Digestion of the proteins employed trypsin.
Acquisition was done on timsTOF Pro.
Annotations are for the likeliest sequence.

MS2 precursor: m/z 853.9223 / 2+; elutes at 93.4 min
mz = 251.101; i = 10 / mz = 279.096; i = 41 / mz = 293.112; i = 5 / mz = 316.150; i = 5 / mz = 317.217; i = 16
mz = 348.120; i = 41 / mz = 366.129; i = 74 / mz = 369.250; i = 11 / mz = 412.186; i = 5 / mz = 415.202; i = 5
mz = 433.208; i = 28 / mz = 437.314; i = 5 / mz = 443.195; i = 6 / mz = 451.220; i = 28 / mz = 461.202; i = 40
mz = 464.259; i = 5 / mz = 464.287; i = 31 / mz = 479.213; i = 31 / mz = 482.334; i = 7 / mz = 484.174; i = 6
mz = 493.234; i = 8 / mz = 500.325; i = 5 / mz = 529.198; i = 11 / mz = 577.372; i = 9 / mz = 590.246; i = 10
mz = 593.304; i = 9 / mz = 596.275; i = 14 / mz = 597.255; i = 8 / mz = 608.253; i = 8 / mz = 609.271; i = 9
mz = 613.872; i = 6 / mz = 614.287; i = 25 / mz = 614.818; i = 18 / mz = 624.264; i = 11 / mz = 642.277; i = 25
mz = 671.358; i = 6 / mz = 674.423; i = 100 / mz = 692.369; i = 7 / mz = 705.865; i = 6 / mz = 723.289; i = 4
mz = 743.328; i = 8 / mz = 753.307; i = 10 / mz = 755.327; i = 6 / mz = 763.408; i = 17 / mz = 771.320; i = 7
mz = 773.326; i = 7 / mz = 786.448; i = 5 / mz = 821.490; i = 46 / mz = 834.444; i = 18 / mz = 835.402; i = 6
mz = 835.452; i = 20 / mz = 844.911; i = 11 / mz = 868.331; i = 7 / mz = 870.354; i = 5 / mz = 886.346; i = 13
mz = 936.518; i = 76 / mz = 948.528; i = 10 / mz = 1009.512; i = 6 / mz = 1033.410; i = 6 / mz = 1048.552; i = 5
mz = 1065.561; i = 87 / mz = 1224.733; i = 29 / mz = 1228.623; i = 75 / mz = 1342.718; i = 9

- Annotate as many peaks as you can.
  251.101 a_2
279.096 b_2
293.112 internal YE
316.150 internal N[+0.9840]SL
317.217 y_3
348.120 b_3-H2O
366.129 b_3
451.220 a_4
461.202 b_4-H2O
464.287 y_4
479.213 b_4
577.372 y_5
614.818 y_10^2
624.264 b_5-H2O
642.277 b_5
671.358 y_11^2
674.423 y_6
705.865 y_12-H2O^2
743.328 a_6
753.307 b_6-H2O
771.320 b_6
821.490 y_7
844.911 precursor-H2O^2
868.331 b_7-H2O
886.346 b_7
936.518 y_8
1033.410 b_8
1065.561 y_9
1228.623 y_10

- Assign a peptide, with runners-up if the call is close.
  * YN[+0.9840]SLYEDFPLFGLK, 98%

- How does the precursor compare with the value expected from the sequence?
  Theoretical m/z 853.9192; mass error +3.6 ppm.

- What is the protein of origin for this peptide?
  Thioredoxin domain-containing protein (EDS130_LOCUS27393, A0A814DUC2, Adineta ricciae), residues 103 to 116; number of other genes with the same peptide: 1.

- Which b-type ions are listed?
  b2, b3, b4, b5, b6, b7 and b8.

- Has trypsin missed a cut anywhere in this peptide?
  Zero missed sites.